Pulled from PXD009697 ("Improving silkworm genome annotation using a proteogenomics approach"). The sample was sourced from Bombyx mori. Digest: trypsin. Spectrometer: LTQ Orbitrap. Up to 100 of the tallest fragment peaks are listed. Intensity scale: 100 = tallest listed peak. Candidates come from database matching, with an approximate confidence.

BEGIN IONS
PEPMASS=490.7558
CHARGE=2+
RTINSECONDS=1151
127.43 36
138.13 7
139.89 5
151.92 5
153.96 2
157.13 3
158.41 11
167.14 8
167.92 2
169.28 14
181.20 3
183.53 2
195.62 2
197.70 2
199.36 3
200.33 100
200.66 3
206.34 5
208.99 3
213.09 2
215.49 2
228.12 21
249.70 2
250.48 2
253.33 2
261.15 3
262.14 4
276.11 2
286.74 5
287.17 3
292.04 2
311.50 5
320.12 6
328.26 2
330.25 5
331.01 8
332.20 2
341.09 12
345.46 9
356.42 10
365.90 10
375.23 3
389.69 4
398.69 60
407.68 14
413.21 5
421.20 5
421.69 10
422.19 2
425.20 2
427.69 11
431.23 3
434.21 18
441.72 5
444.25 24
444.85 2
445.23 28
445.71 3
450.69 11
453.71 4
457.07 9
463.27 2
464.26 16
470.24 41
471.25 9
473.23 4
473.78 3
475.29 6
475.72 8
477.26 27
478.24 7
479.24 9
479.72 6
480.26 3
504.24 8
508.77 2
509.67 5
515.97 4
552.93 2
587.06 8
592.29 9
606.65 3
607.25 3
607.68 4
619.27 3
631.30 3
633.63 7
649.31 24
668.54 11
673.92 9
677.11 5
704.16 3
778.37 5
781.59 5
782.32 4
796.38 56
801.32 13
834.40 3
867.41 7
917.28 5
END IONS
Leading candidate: IAFGDSKDK
Est. probability: 99%
Modified residues: none; Chemical formula: C43H69N11O15; Monoisotopic mass: 979.4975 Da; Bond coverage: 7 of 8; Precursor neutral mass: 979.497 Da; Stretches of unproven order: S6-K7
Identified fragments: y7++ 398.69; y7 796.38; y4 477.26; y6 649.31; y8++ 434.21; y5 592.29; b5 504.24; y8 867.41; internal FGD 320.12; y7-H2O 778.37; y2 262.14; y7-H2O++ 389.69; a2 157.13; b8 834.40; y6-H2O 631.30; b3 332.20; y8-H2O++ 425.20